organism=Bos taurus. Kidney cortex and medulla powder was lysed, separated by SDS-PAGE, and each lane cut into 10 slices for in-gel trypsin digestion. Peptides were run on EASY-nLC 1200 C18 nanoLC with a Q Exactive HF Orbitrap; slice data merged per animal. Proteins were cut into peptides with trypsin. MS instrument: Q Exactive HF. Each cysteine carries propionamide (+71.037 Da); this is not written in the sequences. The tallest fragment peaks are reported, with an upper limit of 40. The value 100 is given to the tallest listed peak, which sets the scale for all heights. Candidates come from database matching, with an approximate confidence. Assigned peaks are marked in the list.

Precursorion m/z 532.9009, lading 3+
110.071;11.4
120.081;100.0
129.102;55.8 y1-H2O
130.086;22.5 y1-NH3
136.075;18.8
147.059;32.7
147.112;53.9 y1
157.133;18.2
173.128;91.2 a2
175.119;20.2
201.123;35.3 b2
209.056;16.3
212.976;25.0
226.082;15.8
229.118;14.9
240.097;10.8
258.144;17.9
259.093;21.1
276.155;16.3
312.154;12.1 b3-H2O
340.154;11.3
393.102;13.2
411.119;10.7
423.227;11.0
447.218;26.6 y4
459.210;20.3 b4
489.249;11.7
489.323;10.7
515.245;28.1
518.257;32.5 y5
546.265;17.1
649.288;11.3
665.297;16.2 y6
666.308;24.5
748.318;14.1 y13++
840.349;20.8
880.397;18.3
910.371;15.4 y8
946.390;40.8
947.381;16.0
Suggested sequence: TVEEVEACM[+15.9949]AGQDK [99%]
Theoretical neutral mass: 1595.6807 Da; Mass error: +0.1 ppm; Intensity explained: 40%; Bonds covered: 8 of 13; Taxon: Bos taurus; Precursor neutral mass: 1595.681 Da; Stretches of unproven order: V5-E6, A7-C8, G11-D13